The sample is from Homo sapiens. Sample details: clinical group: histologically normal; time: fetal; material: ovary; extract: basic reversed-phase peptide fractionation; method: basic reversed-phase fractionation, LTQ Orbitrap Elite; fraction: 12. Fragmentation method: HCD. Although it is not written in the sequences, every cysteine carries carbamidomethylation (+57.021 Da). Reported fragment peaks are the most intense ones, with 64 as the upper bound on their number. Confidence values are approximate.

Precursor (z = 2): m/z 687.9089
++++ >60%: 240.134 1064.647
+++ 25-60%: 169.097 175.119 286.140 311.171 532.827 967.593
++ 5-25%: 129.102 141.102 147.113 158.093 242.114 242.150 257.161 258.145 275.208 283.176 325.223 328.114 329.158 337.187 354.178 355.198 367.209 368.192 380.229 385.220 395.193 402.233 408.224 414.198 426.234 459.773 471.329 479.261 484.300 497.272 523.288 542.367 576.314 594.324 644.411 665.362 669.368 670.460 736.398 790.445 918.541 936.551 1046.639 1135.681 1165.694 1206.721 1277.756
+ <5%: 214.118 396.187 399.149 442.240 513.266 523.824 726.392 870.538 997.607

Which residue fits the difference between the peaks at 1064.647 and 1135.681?
Here the gap is 71.034, a match for alanine (A) with its residue mass of 71.037.

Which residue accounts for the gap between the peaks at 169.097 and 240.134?
A difference of 71.037 is observed; it matches alanine (A), residue mass 71.037.

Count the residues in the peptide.
14 amino acid residues.

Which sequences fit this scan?
PAAAPPAEKAPVKK [confident]

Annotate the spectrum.
mz,ion
129.10,y1-H2O
141.10,a2
147.11,y1
169.10,b2
214.12,internal AAA
240.13,b3
258.15,internal EK
275.21,y2
283.18,a4
311.17,b4
325.22,internal PVK
337.19,internal AAPP
380.23,a5
395.19,internal PPAE
408.22,b5
426.23,internal PAEK
471.33,y4
484.30,y9++
497.27,internal PAEKA
523.29,internal PPAEK
523.82,y10-H2O++
532.83,y10++
542.37,y5
576.31,b7
594.32,internal PPAEKA
670.46,y6
870.54,y8
967.59,y9
1046.64,y10-H2O
1064.65,y10
1135.68,y11
1206.72,y12
1277.76,y13

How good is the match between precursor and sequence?
The m/z calculates to 687.9088, so the error is +0.1 ppm.

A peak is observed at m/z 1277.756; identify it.
m/z 1277.756, ion y13, the last 13 residues (AAAPPAEKAPVKK), charge 1+.